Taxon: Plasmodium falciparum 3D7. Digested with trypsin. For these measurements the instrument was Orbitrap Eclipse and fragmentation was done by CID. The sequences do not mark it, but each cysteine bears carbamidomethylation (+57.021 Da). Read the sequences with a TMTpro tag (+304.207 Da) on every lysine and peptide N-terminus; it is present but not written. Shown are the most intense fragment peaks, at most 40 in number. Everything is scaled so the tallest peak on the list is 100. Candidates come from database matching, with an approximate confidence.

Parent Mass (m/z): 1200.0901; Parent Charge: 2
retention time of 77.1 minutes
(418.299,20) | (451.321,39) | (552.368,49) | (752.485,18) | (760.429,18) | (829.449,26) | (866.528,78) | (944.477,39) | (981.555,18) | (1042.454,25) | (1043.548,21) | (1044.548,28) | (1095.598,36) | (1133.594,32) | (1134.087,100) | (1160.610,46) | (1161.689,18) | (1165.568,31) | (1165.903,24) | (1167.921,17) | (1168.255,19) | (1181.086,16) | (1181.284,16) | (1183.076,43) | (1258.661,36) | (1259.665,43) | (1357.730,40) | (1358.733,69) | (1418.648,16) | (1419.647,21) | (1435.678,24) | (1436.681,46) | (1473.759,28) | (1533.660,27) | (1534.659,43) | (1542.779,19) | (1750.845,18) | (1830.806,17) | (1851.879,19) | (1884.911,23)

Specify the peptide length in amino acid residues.
The peptide has 15 residues.

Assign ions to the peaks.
{"451.321": "y1+ +K", "552.368": "y2+ +T", "752.485": "y4+ +SI", "866.528": "y5+ +N", "981.555": "y6+ +D", "1095.598": "y7+ +N", "1258.661": "y8+ +Y", "1357.730": "y9+ +V", "418.299": "b1+ +I", "760.429": "b4+ +NNN", "1042.454": "b6+ +S(+79.97)D", "1533.660": "b10+", "829.449": "b5-H3PO4+", "944.477": "b6-H3PO4+", "1043.548": "b7-H3PO4+", "1435.678": "b10-H3PO4+", "1259.665": "y8+ iso1", "1534.659": "b10+ iso1"}

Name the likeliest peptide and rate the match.
INNNS(+79.97)DVYNDNSITK
Match probability: 0.99

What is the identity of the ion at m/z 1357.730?
mz=1357.730; ion=y9+; description=the last 9 residues (VYNDNSITK), charge 1+

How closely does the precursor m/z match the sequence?
Against the calculated m/z of 1200.0904, the error is -0.3 ppm.

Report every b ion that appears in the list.
b1, b4, b6 and b10.

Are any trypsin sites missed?
Zero missed sites.